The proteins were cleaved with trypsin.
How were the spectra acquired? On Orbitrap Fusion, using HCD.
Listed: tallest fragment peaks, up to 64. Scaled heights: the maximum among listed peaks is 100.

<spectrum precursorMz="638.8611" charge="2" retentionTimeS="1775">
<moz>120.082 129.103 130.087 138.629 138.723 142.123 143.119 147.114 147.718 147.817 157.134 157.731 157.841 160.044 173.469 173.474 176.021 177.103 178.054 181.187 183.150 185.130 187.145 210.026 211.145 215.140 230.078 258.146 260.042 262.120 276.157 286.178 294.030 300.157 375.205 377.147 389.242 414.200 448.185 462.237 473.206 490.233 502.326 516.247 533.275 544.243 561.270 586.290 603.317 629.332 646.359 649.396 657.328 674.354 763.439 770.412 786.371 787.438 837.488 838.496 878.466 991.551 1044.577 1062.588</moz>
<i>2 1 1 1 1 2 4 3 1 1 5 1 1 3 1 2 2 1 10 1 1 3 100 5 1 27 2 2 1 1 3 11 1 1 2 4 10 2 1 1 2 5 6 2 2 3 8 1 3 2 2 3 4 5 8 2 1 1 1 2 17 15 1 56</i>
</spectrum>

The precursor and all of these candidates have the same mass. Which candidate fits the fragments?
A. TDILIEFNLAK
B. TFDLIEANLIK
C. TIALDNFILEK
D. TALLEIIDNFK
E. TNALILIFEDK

C

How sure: firm
Assigned peaks:
147.11: y1+
276.16: y2+
389.24: y3+
502.33: y4+
649.40: y5+
763.44: y6+
878.47: y7+
991.55: y8+
1062.59: y9+
215.14: b2+
286.18: b3+
129.10: y1-H2O+
130.09: y1-NH3+
258.15: y2-H2O+
1044.58: y9-H2O+
187.15: a2+
157.13: int. IA-CO
185.13: int. IA
230.08: int. DN
262.12: int. NF
300.16: int. ALD
375.21: int. NFI
377.15: int. DNF
414.20: int. ALDN
490.23: int. LDNF
120.08: F immonium